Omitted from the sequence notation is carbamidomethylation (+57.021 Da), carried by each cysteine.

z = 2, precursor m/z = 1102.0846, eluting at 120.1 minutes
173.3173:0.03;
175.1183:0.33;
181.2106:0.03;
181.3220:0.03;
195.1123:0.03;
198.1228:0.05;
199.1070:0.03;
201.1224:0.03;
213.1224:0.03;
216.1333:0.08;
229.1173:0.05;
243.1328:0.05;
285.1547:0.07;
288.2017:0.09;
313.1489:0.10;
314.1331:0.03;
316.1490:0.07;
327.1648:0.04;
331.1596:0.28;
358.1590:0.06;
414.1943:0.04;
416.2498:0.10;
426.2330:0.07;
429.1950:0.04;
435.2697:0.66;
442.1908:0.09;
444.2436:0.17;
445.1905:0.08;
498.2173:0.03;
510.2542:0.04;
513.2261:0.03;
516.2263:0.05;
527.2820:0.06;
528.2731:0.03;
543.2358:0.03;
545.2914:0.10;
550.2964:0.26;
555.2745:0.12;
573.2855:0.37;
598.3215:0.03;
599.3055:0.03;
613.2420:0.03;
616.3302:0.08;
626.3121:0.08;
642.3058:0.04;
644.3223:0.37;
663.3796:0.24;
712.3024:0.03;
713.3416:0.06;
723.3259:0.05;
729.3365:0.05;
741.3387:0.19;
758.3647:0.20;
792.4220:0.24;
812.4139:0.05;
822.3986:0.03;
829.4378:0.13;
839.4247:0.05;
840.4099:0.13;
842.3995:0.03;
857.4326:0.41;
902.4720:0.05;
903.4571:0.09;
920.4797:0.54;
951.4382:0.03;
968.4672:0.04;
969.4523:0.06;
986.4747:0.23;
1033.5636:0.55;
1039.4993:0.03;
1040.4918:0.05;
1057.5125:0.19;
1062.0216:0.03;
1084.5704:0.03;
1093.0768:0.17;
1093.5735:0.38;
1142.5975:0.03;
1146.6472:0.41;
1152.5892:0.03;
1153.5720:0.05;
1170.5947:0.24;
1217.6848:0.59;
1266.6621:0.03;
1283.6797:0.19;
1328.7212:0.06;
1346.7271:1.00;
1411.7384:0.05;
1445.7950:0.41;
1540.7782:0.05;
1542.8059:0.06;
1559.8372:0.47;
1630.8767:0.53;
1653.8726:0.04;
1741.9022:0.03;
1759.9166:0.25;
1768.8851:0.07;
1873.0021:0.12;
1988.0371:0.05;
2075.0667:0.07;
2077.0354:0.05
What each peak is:
m/z 175.12: y1
m/z 288.20: y2
m/z 435.27: y3
m/z 550.30: y4
m/z 663.38: y5
m/z 792.42: y6
m/z 920.48: y7
m/z 1033.56: y8
m/z 1146.65: y9
m/z 1217.68: y10
m/z 1346.73: y11
m/z 1445.80: y12
m/z 1559.84: y13
m/z 1630.88: y14
m/z 1759.92: y15
m/z 1873.00: y16
m/z 1988.04: y17
m/z 2075.07: y18
m/z 216.13: b2
m/z 331.16: b3
m/z 444.24: b4
m/z 573.29: b5
m/z 644.32: b6
m/z 758.36: b7
m/z 857.43: b8
m/z 986.47: b9
m/z 1057.51: b10
m/z 1170.59: b11
m/z 1283.68: b12
m/z 1411.74: b13
m/z 1540.78: b14
m/z 1653.87: b15
m/z 1768.89: b16
m/z 902.47: y7-H2O
m/z 903.46: y7-NH3
m/z 1328.72: y11-H2O
m/z 1542.81: y13-NH3
m/z 1741.90: y15-H2O
m/z 198.12: b2-H2O
m/z 199.11: b2-NH3
m/z 313.15: b3-H2O
m/z 314.13: b3-NH3
m/z 426.23: b4-H2O
m/z 555.27: b5-H2O
m/z 626.31: b6-H2O
m/z 741.34: b7-NH3
m/z 839.42: b8-H2O
m/z 840.41: b8-NH3
m/z 968.47: b9-H2O
m/z 969.45: b9-NH3
m/z 1039.50: b10-H2O
m/z 1040.49: b10-NH3
m/z 1152.59: b11-H2O
m/z 1153.57: b11-NH3
m/z 1266.66: b12-NH3
m/z 416.25: a4
m/z 545.29: a5
m/z 616.33: a6
m/z 829.44: a8
m/z 1142.60: a11
m/z 1093.08: prec-H2O 2+
m/z 1093.57: prec-NH3 2+
m/z 201.12: DL-CO internal
m/z 229.12: DL internal
m/z 243.13: LE internal
m/z 285.15: ANV internal
m/z 316.15: SDL internal
m/z 358.16: DLE internal
m/z 414.19: EANV internal
m/z 429.20: DLEA internal
m/z 445.19: SDLE internal
Putative IDs:
  KSDLEANVEALIQEIDFLR [99%]
Monoisotopic mass: 2202.1532 Da
Matched intensity: 92%
Cleavages seen: 18 of 18
Observed mass: 2202.155 Da
Stretches of unproven order: none

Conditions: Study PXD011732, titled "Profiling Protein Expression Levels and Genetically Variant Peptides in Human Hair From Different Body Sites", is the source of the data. The sample was sourced from Homo sapiens. Hair shafts were rinsed and heated overnight in sodium dodecanoate buffer with dithioerythritol, alkylated with iodoacetamide, and detergent was removed by ethyl acetate extraction; trypsin digestion; nanoLC-MS/MS on a Q Exactive Orbitrap. The protease used was trypsin. Acquired on Q Exactive with HCD.